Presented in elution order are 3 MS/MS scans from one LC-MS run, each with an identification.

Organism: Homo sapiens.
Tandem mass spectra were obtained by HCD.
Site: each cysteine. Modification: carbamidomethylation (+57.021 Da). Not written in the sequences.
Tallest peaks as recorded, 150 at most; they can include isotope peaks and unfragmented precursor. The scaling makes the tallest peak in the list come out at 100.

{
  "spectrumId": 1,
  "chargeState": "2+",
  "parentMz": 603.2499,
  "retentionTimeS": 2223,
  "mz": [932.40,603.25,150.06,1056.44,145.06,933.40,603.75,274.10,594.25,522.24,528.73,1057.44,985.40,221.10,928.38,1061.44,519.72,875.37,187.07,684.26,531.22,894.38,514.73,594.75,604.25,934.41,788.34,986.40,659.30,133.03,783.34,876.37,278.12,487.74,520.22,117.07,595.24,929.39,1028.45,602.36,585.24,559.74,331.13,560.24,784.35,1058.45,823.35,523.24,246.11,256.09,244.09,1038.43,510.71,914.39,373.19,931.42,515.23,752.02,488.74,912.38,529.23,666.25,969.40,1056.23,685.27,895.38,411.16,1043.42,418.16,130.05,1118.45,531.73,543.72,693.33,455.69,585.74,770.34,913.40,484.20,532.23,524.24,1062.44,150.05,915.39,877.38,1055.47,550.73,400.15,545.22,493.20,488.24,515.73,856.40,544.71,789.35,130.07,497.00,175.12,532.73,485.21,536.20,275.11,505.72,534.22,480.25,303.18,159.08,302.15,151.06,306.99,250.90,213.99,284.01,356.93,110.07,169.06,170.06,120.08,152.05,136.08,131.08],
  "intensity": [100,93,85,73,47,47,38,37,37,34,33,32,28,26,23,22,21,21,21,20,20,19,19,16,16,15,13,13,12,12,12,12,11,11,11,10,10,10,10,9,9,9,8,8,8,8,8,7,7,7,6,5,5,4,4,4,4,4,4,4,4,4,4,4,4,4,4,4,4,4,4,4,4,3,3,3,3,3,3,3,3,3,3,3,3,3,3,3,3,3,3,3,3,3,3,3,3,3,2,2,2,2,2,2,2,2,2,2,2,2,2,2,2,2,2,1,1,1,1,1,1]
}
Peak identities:
110.07: H immonium
117.07: a2
120.08: F immonium
145.06: b2
150.06: y1
151.06: y1 13C
159.08: internal GE-CO
169.06: internal GE-H2O
187.07: internal GE
221.10: y2
244.09: internal GEG
246.11: a3
256.09: b3-H2O
274.10: b3
275.11: b3 13C
278.12: y3
302.15: internal PFG
331.13: b4
373.19: internal PFGA
400.15: b5-H2O
411.16: internal GSQ[Deamidated]H
418.16: b5
455.69: b9-H2O++
484.20: b10-H2O++
493.20: b10++
519.72: b11-H2O++
520.22: b11-H2O++ 13C
522.24: y5
523.24: y5 13C
528.73: b11++
529.23: b11++ 13C
531.22: y10++
531.73: y10++ 13C
532.23: y10++ 13C2
532.73: y10++ 13C3
550.73: y11-H2O++
559.74: y11++
560.24: y11++ 13C
594.25: prec-H2O++
594.75: prec-H2O++ 13C
603.25: prec++
603.75: prec++ 13C
604.25: prec++ 13C2
659.30: y6
666.25: b7-H2O
684.26: b7
685.27: b7 13C
788.34: y7
789.35: y7 13C
875.37: y8
876.37: y8 13C
877.38: y8 13C2
914.39: y9-H2O
915.39: y9-H2O 13C
928.38: b9
929.39: b9 13C
932.40: y9
933.40: y9 13C
985.40: b10
986.40: b10 13C
1028.45: a11
1038.43: b11-H2O
1043.42: y10-H2O
1056.44: b11
1057.44: b11 13C
1058.45: b11 13C2
1061.44: y10
1062.44: y10 13C
1118.45: y11
Best candidate: SGEGSQ[Deamidated]HPFGAM [firm]

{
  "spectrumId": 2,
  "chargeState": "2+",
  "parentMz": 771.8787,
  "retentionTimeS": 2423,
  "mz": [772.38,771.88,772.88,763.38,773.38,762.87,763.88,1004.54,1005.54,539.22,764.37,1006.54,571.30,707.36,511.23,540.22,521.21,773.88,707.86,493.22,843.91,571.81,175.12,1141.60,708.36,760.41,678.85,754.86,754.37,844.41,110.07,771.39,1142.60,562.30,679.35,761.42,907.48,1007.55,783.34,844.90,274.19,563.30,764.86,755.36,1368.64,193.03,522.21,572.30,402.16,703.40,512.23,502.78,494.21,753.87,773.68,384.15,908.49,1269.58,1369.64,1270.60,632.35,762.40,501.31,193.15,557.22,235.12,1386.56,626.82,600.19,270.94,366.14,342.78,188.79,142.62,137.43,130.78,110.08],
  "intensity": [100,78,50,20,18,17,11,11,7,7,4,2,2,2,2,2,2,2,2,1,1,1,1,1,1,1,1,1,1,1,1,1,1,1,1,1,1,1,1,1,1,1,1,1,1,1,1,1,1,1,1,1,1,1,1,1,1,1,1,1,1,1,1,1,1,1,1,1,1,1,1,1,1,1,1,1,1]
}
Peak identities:
110.07: H immonium
175.12: y1
235.12: internal HP
274.19: y2
384.15: b4-H2O
402.16: b4
501.31: y4
502.78: y9++
511.23: a5
512.23: a5 13C
521.21: b5-H2O
522.21: b5-H2O 13C
539.22: b5
540.22: b5 13C
571.30: y10++
571.81: y10++ 13C
572.30: y10++ 13C2
626.82: y11-NH3++
632.35: y5
678.85: y12++
679.35: y12++ 13C
703.40: y6
707.36: y13++
707.86: y13++ 13C
708.36: y13++ 13C2
760.41: y7
761.42: y7 13C
762.87: prec-H2O++
763.38: prec-NH3++
763.88: prec-NH3++ 13C
764.37: prec-NH3++ 13C2
771.88: prec++
772.38: prec++ 13C
772.88: prec++ 13C2
773.38: prec++ 13C3
783.34: b7
907.48: y8
908.49: y8 13C
1004.54: y9
1005.54: y9 13C
1006.54: y9 13C2
1007.55: y9 13C3
1141.60: y10
1142.60: y10 13C
1269.58: b12
1368.64: b13
1369.64: b13 13C
Best candidate: EGSQHPFGAMNIVR [firm]

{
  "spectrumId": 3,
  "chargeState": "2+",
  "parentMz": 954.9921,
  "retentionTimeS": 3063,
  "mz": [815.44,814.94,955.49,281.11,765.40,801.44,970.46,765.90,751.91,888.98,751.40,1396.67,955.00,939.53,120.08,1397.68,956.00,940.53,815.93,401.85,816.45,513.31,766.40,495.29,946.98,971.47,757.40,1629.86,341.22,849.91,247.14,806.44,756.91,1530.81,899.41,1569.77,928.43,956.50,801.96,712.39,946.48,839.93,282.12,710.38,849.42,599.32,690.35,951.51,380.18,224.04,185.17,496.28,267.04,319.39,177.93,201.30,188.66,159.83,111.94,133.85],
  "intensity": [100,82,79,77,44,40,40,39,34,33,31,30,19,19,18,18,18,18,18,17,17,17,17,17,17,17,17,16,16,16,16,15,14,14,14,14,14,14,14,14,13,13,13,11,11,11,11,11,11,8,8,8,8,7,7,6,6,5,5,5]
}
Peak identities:
120.08: F immonium
185.17: a2
247.14: internal FV
281.11: y2
282.12: y2 13C
341.22: b3
380.18: y3
495.29: b5-H2O
496.28: b5-NH3
513.31: b5
712.39: b7
765.40: b14++
765.90: b14++ 13C
806.44: b15-NH3++
814.94: b15++
815.44: b15++ 13C
815.93: b15++ 13C2
899.41: y7
939.53: b9
946.48: prec-NH3++
946.98: prec-NH3++ 13C
970.46: y8
1396.67: y12
1397.68: y12 13C
Best candidate: LVQTAAQQVAEDKFVFD [good]